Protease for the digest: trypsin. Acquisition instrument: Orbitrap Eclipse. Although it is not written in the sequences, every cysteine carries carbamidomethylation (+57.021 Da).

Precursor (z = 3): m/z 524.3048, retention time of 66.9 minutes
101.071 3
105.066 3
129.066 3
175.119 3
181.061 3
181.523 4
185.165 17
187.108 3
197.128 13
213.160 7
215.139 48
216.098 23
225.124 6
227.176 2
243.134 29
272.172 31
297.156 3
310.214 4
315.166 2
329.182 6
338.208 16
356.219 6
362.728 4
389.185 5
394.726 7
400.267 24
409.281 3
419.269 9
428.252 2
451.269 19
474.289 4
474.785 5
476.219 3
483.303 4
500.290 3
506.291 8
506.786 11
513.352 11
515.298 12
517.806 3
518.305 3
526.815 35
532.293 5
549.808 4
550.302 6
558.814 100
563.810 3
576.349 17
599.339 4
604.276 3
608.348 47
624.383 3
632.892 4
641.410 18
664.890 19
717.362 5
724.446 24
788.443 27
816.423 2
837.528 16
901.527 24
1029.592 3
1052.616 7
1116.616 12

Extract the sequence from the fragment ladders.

With a charge of 3+, the precursor at m/z 524.3048 amounts to 1569.893 Da as a neutral molecule.

The y series is read from the C-terminus and starts from water plus a proton (19.018):
y1 175.119: +156.101 = R
y2 272.172: +97.053 = P
y3 400.267: +128.095 = K
y4 513.352: +113.085 = L/I
y5 641.410: +128.058 = Q
y6 788.443: +147.033 = M(+15.99)
y7 901.527: +113.084 = L/I
y8 1029.592: +128.065 = Q
y9 1116.616: +87.024 = S
From the last y ion to the intact peptide (MH+): 454.28 = residues not identified by this step

b series (read from the N-terminus; start 1.007, a proton):
b2 243.134: +242.127 = tentatively E + L/I, or K + N, order unknown
b3 356.219: +113.085 = L/I

Joining the ladders at b 356.219 and y 1116.616: 99.07 = V

These steps get as far as (242.127 Da)LVSQLM(+15.99)QLKPR, leaving the gaps open. L is written for L/I.

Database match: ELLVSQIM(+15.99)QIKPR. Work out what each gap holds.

The gap of 242.127 is EL, calculated 242.127.
Calculated mass 1569.891 Da; observed 1569.893 Da.

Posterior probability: 0.99
Matched peaks: 558.814 y9(2+), 215.139 a2, 608.348 y10(2+), 526.815 y9-CH4SO(2+), 272.172 y2, 243.134 b2, 788.443 y6, 901.527 y7, 400.267 y3, 724.446 y6-CH4SO, 216.098 SQ internal, 664.890 y11(2+), 451.269 y7(2+), 641.410 y5, 185.165 LV-CO internal, 576.349 y10-CH4SO(2+), 338.208 b3-H2O, 837.528 y7-CH4SO, 1116.616 y9, 515.298 y8(2+), 513.352 y4, 506.786 y8-NH3(2+), 419.269 y7-CH4SO(2+), 213.160 LV internal, 1052.616 y9-CH4SO, 394.726 y6(2+), 329.182 SQI internal, 356.219 b3, 225.124 b2-H2O, 550.302 y9-NH3(2+), 389.185 QIM(+15.99) internal, 632.892 y11-CH4SO(2+), 599.339 y10-H2O(2+), 362.728 y6-CH4SO(2+), 549.808 y9-H2O(2+), 518.305 precursor-H2O(3+), 297.156 VSQ-H2O internal, 175.119 y1, 1029.592 y8, 624.383 y5-NH3, 187.108 VS internal, 101.071 immonium Q, 476.219 SQIM(+15.99) internal, 428.252 LVSQ internal, 227.176 LL internal, 315.166 VSQ internal